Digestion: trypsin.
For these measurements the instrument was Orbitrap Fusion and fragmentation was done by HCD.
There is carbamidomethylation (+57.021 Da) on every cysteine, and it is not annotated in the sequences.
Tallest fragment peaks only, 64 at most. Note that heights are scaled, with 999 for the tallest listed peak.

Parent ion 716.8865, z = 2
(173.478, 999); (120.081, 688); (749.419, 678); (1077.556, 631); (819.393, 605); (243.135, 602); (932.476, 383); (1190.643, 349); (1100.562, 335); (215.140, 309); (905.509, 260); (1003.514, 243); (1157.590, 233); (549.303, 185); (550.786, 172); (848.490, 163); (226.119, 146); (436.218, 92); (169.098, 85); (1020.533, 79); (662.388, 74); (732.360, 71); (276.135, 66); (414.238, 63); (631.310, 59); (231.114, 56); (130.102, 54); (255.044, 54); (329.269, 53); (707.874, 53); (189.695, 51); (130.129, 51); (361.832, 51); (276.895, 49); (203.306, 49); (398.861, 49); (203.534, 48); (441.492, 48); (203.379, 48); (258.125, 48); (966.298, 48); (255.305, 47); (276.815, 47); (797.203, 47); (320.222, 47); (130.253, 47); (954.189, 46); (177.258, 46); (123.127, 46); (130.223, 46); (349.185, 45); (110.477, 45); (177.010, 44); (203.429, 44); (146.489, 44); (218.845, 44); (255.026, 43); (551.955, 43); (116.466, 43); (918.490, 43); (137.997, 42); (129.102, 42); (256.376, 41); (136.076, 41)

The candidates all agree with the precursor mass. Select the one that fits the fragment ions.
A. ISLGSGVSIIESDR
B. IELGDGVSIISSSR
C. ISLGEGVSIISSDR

The answer is IELGDGVSIISSSR, option B. A count of matched b and y ions gives 1 for A, 11 for B and 0 for C.

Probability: 0.99
Fragment ions:
215.140	a2
243.135	b2
349.185	y3
436.218	y4
549.303	y5
662.388	y6
707.874	p-H2O++
749.419	y7
848.490	y8
905.509	y9
1003.514	y10-NH3
1020.533	y10
1077.556	y11
1190.643	y12
Likely interfering peptide: GAFGPALSTTYGYK (2+), giving b3 276.135, y5 631.310, y6 732.360, y7 819.393, y8 932.476, y10 1100.562, y11 1157.590